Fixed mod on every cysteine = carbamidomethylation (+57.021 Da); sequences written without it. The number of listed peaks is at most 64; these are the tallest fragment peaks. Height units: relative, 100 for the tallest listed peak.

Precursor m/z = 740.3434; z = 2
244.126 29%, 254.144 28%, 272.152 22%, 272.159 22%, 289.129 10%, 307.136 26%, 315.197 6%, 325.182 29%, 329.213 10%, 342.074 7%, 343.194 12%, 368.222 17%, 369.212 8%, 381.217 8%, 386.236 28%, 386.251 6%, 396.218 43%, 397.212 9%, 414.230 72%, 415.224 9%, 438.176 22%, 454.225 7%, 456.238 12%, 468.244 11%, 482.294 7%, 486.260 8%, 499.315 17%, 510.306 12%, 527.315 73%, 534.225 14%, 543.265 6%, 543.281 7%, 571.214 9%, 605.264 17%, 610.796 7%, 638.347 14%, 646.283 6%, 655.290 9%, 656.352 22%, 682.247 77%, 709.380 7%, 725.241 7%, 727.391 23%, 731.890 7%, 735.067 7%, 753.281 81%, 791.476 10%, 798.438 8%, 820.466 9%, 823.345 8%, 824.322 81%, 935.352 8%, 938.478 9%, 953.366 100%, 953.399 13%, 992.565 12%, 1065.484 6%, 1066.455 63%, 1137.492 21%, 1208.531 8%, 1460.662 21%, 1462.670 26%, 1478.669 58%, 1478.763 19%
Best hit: GLTAAIEAADQ[Deamidated]MCK
Match probability: 98%
Not ruled out: none found
Modified residues: deamidation on Q11
Elemental formula: C60H102N16O23S2
Mass error: -1.5 ppm
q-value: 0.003
Precursor neutral mass: 1478.672 Da
Residues whose order the peaks leave open: G1-L2, D10-Q11, C13-K14
Peak labels:
y2 307.136
y3 438.176
y5 682.247
y6 753.281
y7 824.322
y8 953.366
y9 1066.455
y10 1137.492
y11 1208.531
y12^2 655.290
b3 272.159
b4 343.194
b5 414.230
b6 527.315
b7 656.352
b8 727.391
b9 798.438
y2-H2O 289.129
y8-H2O 935.352
y12-H2O^2 646.283
b3-H2O 254.144
b4-H2O 325.182
b5-H2O 396.218
b7-H2O 638.347
b8-H2O 709.380
a5 386.236
int(TAA) 244.126

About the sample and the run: Proteins were digested with trypsin.